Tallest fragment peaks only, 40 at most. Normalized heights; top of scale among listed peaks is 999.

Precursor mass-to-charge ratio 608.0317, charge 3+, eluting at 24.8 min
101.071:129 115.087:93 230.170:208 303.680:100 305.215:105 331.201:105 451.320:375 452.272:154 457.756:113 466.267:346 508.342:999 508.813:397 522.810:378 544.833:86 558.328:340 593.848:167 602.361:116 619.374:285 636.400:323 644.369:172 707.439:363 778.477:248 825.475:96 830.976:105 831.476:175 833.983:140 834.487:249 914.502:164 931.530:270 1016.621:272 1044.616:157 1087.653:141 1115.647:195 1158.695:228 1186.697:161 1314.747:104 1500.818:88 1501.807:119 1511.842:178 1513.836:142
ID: [+304.2071]-RAEVNGLAAQGK[+304.2071]
ID confidence: 99%
PTMs: a TMTpro tag on the N-terminus and a TMTpro tag on K12
Chemical formula: C66[13C]14H138N20[15N]4O23
Error: +0.8 ppm
Share of listed intensity explained: 73%
Bond coverage: 7 of 11
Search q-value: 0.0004
Protein's organism: Homo sapiens
Precursor neutral mass: 1821.073 Da
Order taken from the database: R1-E3, V4-G6
Matched peaks: immonium Q (101.07); tag ion (305.22); b3++ (331.20); y1 (451.32); b6-NH3++ (457.76); b6++ (466.27); y2 (508.34); b7++ (522.81); b8++ (558.33); b9++ (593.85); precursor-NH3+++ (602.36); y3-NH3 (619.37); y3 (636.40); b3-NH3 (644.37); y4 (707.44); y5 (778.48); b6-NH3 (914.50); b6 (931.53); a7 (1016.62); b7 (1044.62); a8 (1087.65); b8 (1115.65); a9 (1158.70); b9 (1186.70); b10 (1314.75)

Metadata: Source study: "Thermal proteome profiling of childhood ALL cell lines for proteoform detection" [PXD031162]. The material is from Homo sapiens. The protease used was trypsin. Acquisition details: instrument Q Exactive HF, fragmentation HCD.